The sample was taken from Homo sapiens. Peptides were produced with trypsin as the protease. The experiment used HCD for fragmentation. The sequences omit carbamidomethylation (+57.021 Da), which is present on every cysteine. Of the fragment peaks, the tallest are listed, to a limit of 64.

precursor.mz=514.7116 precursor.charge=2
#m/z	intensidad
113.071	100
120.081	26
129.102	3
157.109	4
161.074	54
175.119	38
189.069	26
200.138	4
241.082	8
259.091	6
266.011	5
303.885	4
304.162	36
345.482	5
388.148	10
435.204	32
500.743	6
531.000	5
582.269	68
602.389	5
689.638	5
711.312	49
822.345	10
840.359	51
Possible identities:
1) GMEEFMER, confident
PTMs: none; Theoretical neutral mass: 1027.4103 Da; Intensity explained: 73%; Bonds covered: 6 of 7; Protein match: Bone morphogenetic protein 15 (BMP15, O95972); Residues: 252-259; Precursor neutral mass: 1027.409 Da
Fragment assignments: y4+ = 582.269, a2+ = 161.074, y6+ = 840.359, y5+ = 711.312, y1+ = 175.119, y2+ = 304.162, y3+ = 435.204, immonium F = 120.081, b2+ = 189.069, y6-H2O+ = 822.345, internal-EE-H2O = 241.082, internal-EE = 259.091, y1-H2O+ = 157.109